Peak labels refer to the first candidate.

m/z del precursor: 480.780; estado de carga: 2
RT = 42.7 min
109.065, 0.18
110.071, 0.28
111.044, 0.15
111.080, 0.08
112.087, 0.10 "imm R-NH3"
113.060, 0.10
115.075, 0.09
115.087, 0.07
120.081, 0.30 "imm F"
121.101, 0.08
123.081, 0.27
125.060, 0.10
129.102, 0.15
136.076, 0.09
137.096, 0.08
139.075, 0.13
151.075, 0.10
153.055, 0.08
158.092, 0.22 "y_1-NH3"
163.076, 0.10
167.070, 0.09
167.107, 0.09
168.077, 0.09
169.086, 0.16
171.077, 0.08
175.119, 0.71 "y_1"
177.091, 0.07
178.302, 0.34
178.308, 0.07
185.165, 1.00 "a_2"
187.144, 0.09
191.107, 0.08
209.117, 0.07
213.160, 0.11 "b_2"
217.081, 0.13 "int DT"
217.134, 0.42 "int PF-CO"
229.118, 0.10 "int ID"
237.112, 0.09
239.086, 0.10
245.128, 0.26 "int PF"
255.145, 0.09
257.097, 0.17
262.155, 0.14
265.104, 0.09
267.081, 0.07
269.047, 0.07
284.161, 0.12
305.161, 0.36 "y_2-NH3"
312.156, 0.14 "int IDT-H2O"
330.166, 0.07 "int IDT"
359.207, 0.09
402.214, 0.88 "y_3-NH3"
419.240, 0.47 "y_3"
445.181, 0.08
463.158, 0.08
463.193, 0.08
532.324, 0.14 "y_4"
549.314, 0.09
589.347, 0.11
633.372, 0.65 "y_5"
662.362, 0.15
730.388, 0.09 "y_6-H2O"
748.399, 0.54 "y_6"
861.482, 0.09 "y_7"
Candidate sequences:
- VIDTLPFR - 99%
Modifications: none; Elemental formula: C45H73N11O12; Share of listed intensity explained: 58%; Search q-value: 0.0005; Protein's organism: Scylla paramamosain; Precursor neutral mass: 959.545 Da

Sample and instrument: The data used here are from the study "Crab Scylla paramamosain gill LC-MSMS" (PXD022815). organism=Scylla paramamosain. enzyme=trypsin. Measured on Orbitrap Fusion Lumos (HCD).